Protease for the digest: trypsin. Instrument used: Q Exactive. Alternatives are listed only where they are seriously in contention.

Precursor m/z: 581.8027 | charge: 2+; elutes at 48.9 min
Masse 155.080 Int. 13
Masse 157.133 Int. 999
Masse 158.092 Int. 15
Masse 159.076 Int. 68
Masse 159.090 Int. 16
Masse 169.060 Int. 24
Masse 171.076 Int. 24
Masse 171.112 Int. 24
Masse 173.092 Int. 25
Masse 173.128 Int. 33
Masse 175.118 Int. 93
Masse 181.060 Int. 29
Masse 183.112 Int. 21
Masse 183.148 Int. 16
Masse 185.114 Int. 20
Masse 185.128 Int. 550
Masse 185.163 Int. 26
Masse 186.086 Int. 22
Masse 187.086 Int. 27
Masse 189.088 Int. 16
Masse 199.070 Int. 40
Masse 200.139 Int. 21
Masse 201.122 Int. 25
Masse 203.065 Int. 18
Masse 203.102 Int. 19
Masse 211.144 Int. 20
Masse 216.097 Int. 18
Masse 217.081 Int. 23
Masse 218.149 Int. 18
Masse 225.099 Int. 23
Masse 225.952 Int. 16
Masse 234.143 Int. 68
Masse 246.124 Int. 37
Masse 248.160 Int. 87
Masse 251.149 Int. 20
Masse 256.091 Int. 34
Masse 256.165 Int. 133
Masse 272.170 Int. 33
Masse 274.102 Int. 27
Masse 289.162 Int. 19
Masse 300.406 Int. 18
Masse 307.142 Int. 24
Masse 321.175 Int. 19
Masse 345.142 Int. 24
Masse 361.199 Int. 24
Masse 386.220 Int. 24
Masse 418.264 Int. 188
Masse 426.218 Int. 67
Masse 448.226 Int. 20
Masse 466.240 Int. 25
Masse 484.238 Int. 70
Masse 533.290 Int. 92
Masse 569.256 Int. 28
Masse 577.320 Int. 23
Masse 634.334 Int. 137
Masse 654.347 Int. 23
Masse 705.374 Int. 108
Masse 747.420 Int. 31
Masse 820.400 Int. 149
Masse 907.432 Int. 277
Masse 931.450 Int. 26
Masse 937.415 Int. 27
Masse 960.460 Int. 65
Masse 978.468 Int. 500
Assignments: 248.160 (y2 +TK), 418.264 (y4 +GL), 533.290 (y5 +D), 634.334 (y6 +T), 705.374 (y7 +A), 820.400 (y8 +D), 907.432 (y9 +S), 978.468 (y10 +A), 185.128 (b2 +AI), 256.165 (b3 +A), 960.460 (y10-H2O), 157.133 (a2), 155.080 (int. AT-H2O), 159.076 (int. AS), 171.112 (int. GL), 173.092 (int. AT), 189.088 (int. TD-CO), 199.070 (int. TD-H2O), 203.065 (int. SD), 217.081 (int. TD), 256.091 (int. ASD-H2O), 274.102 (int. ASD)
Shortlist:
- AIASDATDGLTK (prob. 0.99)
PTMs: none | Elemental formula: C48H83N13O20 | Calculated monoisotopic mass: 1161.5877 Da | Mass error: +2.7 ppm | Share of listed intensity explained: 75% | Residues whose order the peaks leave open: A1-I2, G9-L10, T11-K12